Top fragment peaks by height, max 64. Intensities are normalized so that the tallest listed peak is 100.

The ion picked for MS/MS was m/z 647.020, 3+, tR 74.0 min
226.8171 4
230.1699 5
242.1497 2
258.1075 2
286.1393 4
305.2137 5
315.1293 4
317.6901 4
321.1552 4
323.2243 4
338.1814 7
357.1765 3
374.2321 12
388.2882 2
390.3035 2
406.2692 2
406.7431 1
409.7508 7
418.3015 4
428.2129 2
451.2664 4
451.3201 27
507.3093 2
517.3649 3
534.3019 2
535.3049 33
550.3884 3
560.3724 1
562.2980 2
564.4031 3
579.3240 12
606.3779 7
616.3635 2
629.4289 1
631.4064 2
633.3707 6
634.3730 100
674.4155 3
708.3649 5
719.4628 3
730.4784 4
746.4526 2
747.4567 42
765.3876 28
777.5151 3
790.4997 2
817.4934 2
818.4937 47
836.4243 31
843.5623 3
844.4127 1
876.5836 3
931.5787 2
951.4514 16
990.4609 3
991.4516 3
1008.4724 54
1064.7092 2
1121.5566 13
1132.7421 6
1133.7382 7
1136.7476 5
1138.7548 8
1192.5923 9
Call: (+304.21)-TEVIALGDAGEQLYR
Conf.: 99%
Also possible: n/a
Formula: C79[13C]7H140N20[15N]2O28
Explained intensity: 76%
Backbone bonds with an ion: 12 of 14
Order taken from the database: T1-E2, Y14-R15
Peak labels:
226.8171 4 ?
230.1699 5 ?
242.1497 2 internal QL
258.1075 2 internal EQ
286.1393 4 internal LGD
305.2137 5 whole tag
315.1293 4 internal GEQ
317.6901 4 ?
321.1552 4 y2-NH3
323.2243 4 ?
338.1814 7 y2
357.1765 3 internal ALGD
374.2321 12 ?
388.2882 2 ?
390.3035 2 ?
406.2692 2 ?
406.7431 1 ?
409.7508 7 ?
418.3015 4 ?
428.2129 2 internal GEQL
451.2664 4 y3
451.3201 27 ?
507.3093 2 a2
517.3649 3 ?
534.3019 2 ?
535.3049 33 b2
550.3884 3 ?
560.3724 1 ?
562.2980 2 y4-NH3
564.4031 3 ?
579.3240 12 y4
606.3779 7 a3
616.3635 2 b3-H2O
629.4289 1 ?
631.4064 2 ?
633.3707 6 ?
634.3730 100 b3
674.4155 3 ?
708.3649 5 y5
719.4628 3 a4
730.4784 4 ?
746.4526 2 ?
747.4567 42 b4
765.3876 28 y6
777.5151 3 ?
790.4997 2 a5
817.4934 2 ?
818.4937 47 b5
836.4243 31 y7
843.5623 3 ?
844.4127 1 ?
876.5836 3 ?
931.5787 2 b6
951.4514 16 y8
990.4609 3 y9-H2O
991.4516 3 y9-NH3
1008.4724 54 y9
1064.7092 2 ?
1121.5566 13 y10
1132.7421 6 ?
1133.7382 7 ?
1136.7476 5 ?
1138.7548 8 ?
1192.5923 9 y11

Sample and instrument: The enzyme used for digestion was trypsin. Measured on Orbitrap Fusion Lumos.